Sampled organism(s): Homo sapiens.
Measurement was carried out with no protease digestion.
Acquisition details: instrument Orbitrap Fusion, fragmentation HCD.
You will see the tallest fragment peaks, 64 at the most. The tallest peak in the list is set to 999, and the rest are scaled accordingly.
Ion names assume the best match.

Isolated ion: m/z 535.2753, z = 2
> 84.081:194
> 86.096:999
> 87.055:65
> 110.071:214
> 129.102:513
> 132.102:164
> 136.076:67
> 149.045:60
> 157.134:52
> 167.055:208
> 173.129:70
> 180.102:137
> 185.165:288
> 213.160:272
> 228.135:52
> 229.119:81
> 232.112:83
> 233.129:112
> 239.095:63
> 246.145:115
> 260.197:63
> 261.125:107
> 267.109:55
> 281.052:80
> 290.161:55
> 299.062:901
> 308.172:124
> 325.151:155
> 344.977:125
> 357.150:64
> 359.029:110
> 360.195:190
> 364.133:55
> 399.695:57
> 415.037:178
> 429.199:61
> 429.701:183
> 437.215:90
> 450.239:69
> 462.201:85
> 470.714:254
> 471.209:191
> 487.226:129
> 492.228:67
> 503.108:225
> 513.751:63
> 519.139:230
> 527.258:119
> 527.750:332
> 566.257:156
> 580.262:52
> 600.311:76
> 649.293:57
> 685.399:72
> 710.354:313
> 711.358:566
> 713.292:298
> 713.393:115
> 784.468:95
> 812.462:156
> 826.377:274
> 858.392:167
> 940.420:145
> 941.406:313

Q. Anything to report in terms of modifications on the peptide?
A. Yes. Present: oxidation on M3.

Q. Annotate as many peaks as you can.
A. y1 132.10 | y4 450.24 | y6 710.35 | y7^2 429.20 | b2 213.16 | b3 360.20 | a2 185.17 | internal PYC 364.13 | internal PYCK 492.23 | imm K-NH3 84.08 | imm L/I 86.10 | imm Y 136.08

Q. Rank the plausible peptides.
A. VLM(+15.99)PYCKSL - confident
Looks chimeric with: GLHEEM(+15.99)LNL/2 at m/z 536.26, with y2 246.15 | b3 308.17 | b4 437.22 | b5 566.26 | b6 713.29 | b7 826.38 | b8 940.42